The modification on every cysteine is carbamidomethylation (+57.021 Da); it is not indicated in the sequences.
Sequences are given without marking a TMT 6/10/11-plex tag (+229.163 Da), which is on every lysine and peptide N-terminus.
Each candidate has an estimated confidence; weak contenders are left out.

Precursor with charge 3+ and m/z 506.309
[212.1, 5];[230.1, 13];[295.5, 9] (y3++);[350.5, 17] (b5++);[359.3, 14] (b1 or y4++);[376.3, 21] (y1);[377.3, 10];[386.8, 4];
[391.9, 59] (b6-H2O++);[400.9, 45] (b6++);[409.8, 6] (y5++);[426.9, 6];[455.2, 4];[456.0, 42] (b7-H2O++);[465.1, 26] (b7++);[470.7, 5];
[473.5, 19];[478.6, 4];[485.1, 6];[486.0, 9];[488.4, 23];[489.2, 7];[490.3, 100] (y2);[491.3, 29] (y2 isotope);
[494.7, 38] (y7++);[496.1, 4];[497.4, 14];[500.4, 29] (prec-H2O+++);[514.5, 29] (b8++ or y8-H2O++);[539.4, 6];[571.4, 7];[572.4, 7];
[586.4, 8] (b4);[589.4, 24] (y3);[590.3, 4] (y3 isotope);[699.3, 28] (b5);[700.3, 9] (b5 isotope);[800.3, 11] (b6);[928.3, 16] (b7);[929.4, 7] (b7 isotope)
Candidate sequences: {"EIGGLTQVNK": "confident, 99%"}
Modifications: only the fixed ones | Elemental formula: C61[13C]8H119N15[15N]2O20 | Share of listed intensity explained: 79% | From protein: AT-rich interactive domain-containing protein 1A (ARID1A, O14497) | Organism: Homo sapiens | Measured neutral mass: 1515.905 Da

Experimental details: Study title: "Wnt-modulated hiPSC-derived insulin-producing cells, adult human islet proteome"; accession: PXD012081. Sample species: Homo sapiens. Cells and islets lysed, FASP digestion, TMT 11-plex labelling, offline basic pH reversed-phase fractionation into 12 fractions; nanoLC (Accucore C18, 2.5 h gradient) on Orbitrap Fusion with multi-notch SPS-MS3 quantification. Experimental condition: run type: fraction series; material: hiPSC-derived pancreatic endocrine cells and adult pancreatic islets (mixed in TMT pool); extract: basic pH reversed-phase peptide fraction. Digestion of the proteins employed trypsin. Spectra from Orbitrap Fusion, fragmentation method CID. The fragment scans are low resolution (about ±0.5 m/z).